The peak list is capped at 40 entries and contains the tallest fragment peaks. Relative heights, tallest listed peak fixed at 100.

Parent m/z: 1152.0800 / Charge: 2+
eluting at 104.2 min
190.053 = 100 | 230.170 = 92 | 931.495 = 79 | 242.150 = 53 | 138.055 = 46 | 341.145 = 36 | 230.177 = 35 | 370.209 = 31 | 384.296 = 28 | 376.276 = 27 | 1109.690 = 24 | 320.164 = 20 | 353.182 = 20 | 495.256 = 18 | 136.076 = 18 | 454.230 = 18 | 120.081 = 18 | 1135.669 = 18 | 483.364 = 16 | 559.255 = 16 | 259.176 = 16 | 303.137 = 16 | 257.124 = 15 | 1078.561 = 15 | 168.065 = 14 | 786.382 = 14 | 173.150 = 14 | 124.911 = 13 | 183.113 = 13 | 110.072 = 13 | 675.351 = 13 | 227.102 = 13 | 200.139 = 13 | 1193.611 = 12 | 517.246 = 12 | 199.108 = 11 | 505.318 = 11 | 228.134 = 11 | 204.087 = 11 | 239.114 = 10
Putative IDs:
1) [Acetyl]-M[Oxidation]LQQVPENINFPAEEEK[TMT6plex] (very likely)
Molecular formula: C98[13C]4H160N23[15N]O34S; Calculated monoisotopic mass: 2302.1354 Da; Matched intensity: 49%; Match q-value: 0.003; Organism: Homo sapiens; Order not fixed by the main ion series: V5-N10, P12-E15
Interpreted peaks:
120.081 → F immonium
190.053 → b1
230.170 → cleaved tag
303.137 → b2
341.145 → int PEN
370.209 → int LQQ
376.276 → y1
454.230 → int QVPE
495.256 → b4-CH4SO
505.318 → y2
559.255 → b4
931.495 → y6
1078.561 → y7

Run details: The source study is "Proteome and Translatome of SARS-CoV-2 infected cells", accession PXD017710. Species of origin: Homo sapiens. The protein sample was treated with trypsin for digestion. How were the spectra acquired? On Q Exactive HF, using HCD.